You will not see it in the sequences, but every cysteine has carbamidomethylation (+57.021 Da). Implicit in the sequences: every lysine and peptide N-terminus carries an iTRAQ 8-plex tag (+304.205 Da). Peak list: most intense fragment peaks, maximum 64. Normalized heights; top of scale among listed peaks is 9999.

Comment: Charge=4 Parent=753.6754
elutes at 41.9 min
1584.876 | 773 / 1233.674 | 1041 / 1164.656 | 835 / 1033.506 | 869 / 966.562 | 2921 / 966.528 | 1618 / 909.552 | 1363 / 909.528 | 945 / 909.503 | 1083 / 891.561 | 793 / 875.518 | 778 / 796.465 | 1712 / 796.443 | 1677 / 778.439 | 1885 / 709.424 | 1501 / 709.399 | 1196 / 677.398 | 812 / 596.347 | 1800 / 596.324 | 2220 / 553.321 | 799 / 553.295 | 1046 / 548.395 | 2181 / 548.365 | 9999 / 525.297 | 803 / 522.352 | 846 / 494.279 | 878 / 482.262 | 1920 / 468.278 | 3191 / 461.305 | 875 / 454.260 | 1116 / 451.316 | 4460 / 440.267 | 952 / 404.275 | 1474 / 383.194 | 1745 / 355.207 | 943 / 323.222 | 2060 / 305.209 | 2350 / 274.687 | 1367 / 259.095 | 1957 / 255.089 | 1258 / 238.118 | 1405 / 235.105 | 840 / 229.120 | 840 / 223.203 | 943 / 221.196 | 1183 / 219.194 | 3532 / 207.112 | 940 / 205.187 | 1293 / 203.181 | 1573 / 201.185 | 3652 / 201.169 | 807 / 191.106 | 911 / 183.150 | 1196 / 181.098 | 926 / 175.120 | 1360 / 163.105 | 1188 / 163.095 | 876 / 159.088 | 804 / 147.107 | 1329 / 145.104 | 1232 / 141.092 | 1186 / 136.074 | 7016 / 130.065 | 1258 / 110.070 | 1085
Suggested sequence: YQLSLGPTSPNGLVAASGVAYLPK (90%)
Mods: only the fixed ones | Formula: C124[13C]14H223N33[15N]2O39 | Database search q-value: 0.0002 | Order not shown by the fragments: P7-T8, S9-L22
Peak identities:
- 548.365: y2
- 136.074: immonium Y
- 451.316: y1
- 468.278: b1
- 966.562: b6
- 305.209: tag ion
- 596.324: b2
- 778.439: b4-H2O
- 596.347: y9-H2O²⁺
- 796.443: b4
- 966.528: y17-NH3²⁺
- 709.424: b3
- 274.687: y2²⁺
- 1233.674: b9-H2O
- 909.528: b5
- 207.112: AY-CO internal
- 235.105: AY internal
- 1164.656: b8

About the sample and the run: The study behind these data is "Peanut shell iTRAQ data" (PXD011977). Sample: Arachis hypogaea. Sample conditions: run type: fraction series; material: shell; extract: high-pH reversed-phase peptide fraction; itraq channels: mixed treatment conditions. The proteins had been digested by trypsin. For these measurements the instrument was TripleTOF 5600.